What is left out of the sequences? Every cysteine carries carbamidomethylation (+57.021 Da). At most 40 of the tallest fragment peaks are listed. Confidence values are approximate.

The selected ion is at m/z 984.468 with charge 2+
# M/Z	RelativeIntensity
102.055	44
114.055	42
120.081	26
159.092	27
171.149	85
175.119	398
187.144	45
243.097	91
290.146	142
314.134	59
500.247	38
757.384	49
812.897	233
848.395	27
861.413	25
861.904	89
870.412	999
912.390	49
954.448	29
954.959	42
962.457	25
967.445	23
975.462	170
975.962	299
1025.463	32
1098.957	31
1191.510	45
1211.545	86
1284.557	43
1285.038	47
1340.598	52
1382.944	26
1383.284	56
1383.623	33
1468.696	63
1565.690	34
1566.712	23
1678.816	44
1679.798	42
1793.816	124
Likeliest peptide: IDDRKEWLTNFMEDR
Match confidence: 99%
Molecular formula: C85H130N24O28S
Matched intensity: 77%
Measured neutral mass: 1966.921 Da
Annotation:
ion	m/z
Imm-E	102.055
Imm-F	120.081
Imm-W	159.092
y1	175.119
y2	290.146
b4	500.247
b6	757.384
y12++	812.897
y13-H2O++	861.413
y13-NH3++	861.904
y13++	870.412
y7	912.390
prec-H2O++	975.462
prec-NH3++	975.962
y8	1025.463
y9	1211.545
y10	1340.598
y11	1468.696
b14	1793.816

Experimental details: Taxonomy: Homo sapiens. Dissociation method: HCD.